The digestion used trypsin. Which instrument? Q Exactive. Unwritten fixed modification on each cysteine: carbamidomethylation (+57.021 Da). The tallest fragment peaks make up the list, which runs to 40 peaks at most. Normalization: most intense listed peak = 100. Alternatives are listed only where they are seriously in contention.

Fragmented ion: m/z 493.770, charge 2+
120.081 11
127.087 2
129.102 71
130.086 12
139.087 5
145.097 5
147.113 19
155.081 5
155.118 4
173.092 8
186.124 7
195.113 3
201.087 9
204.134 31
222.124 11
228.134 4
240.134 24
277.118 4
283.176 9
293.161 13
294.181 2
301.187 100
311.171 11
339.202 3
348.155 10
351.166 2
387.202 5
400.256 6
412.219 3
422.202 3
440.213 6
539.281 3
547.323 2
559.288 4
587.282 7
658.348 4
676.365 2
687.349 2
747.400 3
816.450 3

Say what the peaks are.
147.113: y1 +K | 204.134: y2 +G | 301.187: y3 +P | 400.256: y4 +V | 547.323: y5 +F | 676.365: y6 +E | 747.400: y7 +A | 240.134: b2 +(-17.03)-QK | 311.171: b3 +A | 440.213: b4 +E | 587.282: b5 +F | 129.102: y1-H2O | 130.086: y1-NH3 | 186.124: y2-H2O | 222.124: b2-H2O | 293.161: b3-H2O | 422.202: b4-H2O | 283.176: a3 | 412.219: a4 | 559.288: a5 | 127.087: int. PG-CO | 155.081: int. PG | 173.092: int. AE-CO | 201.087: int. AE | 277.118: int. EF | 348.155: int. AEF | 120.081: Imm-F

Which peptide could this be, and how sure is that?
(-17.03)-QKAEFVPGK (almost certain, 99%)

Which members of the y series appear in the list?
y1, y2, y3, y4, y5, y6 and y7.